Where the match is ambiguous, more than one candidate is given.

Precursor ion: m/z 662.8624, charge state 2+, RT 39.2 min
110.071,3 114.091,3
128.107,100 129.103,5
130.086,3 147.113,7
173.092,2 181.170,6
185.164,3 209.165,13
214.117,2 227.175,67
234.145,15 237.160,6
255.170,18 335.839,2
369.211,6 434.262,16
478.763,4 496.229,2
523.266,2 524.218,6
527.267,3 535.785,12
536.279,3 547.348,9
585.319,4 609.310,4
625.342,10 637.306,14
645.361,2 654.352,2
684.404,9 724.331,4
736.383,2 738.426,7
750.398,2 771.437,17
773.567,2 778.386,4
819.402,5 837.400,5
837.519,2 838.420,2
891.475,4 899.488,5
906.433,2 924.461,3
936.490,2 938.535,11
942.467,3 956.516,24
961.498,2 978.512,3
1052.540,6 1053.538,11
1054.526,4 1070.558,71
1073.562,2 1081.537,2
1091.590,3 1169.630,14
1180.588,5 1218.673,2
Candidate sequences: {"(+42.01)-LVNGQSHISLSK": "99%"}
Chemical formula: C57H97N17O19
Error: -3.3 ppm
Intensity explained: 74%
Cleavages seen: 10 of 11
Fragment ions: a1+ at 128.107, y10+ at 1070.558, a2+ at 227.175, y9+ at 956.516, b2+ at 255.170, y7+ at 771.437, y4+ at 434.262, y2+ at 234.145, y11+ at 1169.630, y10++ at 535.785, y10-NH3+ at 1053.538, y5+ at 547.348, y6+ at 684.404, y1+ at 147.113, b2-H2O+ at 237.160, b3+ at 369.211, y1-H2O+ at 129.103, y8+ at 899.488, y11++ at 585.319, b8+ at 891.475, y9++ at 478.763, b7+ at 778.386, y10-NH3++ at 527.267, y1-NH3+ at 130.086, b5-H2O+ at 536.279, b10+ at 1091.590, imm(H) at 110.071, precursor-NH3++ at 654.352

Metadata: The specimen is from Homo sapiens. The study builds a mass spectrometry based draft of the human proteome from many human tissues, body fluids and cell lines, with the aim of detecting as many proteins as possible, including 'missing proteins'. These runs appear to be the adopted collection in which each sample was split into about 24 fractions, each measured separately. Proteins were proteolysed with trypsin. Peptides were fragmented with HCD.